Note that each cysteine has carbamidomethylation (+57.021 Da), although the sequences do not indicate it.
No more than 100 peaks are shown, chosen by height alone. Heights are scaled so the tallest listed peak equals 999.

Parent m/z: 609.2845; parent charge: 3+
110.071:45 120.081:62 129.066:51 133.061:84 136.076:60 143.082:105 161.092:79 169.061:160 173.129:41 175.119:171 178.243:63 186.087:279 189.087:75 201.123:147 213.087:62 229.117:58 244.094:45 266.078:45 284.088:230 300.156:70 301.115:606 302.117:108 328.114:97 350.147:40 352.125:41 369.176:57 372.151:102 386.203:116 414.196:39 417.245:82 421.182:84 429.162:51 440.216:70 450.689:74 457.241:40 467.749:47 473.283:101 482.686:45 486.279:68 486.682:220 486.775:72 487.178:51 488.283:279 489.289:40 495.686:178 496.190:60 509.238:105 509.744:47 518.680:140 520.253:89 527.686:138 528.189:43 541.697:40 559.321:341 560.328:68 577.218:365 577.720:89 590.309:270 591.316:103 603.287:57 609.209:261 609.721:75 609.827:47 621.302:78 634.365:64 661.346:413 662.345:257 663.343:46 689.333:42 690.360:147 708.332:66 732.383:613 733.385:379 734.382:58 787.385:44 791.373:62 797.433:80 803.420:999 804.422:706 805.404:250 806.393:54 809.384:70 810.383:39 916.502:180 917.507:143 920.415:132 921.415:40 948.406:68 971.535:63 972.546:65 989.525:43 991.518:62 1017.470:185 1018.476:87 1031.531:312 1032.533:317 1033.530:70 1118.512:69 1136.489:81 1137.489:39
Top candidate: STPDHAVTPDDMAALER 99%
Modifications: none; Chemical formula: C75H120N22O29S; Matched intensity: 18%; Cleavages seen: 9 of 16; Cleavage: one end was not made by the enzyme
Ion assignments: immonium H = 110.07, a2 = 161.09, y1 = 175.12, b2 = 189.09, y3 = 417.25, y4 = 488.28, y4 iso1 = 489.29, y9++ = 509.24, y9++ iso1 = 509.74, y5 = 559.32, y5 iso1 = 560.33, precursor-H2O+++ = 603.29, y6 = 690.36, b7 = 708.33, y7-H2O = 787.39, b8-H2O = 791.37, b8 = 809.38, b8 iso1 = 810.38, y8 = 920.42, y8 iso1 = 921.42, y9 = 1017.47, y9 iso1 = 1018.48, y10 = 1118.51, b11 = 1136.49, b11 iso1 = 1137.49

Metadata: Organism of origin: Moorella thermoacetica ATCC 39073. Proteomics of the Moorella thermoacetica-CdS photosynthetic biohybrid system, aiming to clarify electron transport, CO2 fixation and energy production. Sample details: strain: ATCC 39073. Digestion enzyme: trypsin. For these measurements the instrument was Orbitrap Fusion Lumos and fragmentation was done by HCD.